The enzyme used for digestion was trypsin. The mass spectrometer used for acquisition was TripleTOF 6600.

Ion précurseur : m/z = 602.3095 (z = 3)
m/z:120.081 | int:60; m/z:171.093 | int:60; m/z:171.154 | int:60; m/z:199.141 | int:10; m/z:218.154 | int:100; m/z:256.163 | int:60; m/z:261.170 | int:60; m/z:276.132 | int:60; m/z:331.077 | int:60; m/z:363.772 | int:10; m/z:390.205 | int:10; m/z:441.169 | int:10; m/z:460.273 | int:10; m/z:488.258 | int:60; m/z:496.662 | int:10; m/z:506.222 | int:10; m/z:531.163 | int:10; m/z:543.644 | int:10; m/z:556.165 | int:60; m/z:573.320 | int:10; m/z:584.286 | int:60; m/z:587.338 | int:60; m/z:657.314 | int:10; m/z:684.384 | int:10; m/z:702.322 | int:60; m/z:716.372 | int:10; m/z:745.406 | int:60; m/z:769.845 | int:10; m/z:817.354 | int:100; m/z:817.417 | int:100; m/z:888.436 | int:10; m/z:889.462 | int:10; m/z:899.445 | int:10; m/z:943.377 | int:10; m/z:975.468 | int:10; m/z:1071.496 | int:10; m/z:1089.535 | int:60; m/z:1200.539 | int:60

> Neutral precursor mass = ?
In daltons, 1803.907, from (m/z − 1.00728) × 3.

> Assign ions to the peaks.
120.081  Imm-F
171.154  a2
199.141  b2
218.154  y2
256.163  b3
276.132  int GAF
390.205  int FLE
488.258  y10++
573.320  y6
587.338  b6
657.314  y14-H2O++
684.384  y7-H2O
716.372  b7
817.417  y8
888.436  y9
899.445  b10-H2O
975.468  y10
1071.496  y12-H2O
1089.535  y12
1200.539  y13-H2O

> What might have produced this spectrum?
VVGAFLEGGSADENGAIAK
Est. probability: 0.99

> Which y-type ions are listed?
y2, y6, y8, y9, y10 and y12.

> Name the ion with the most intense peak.
m/z 218.154 = y2; the last 2 residues (AK), charge 1+.

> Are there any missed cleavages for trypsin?
No missed cleavages.

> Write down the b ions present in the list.
b2, b3, b6 and b7.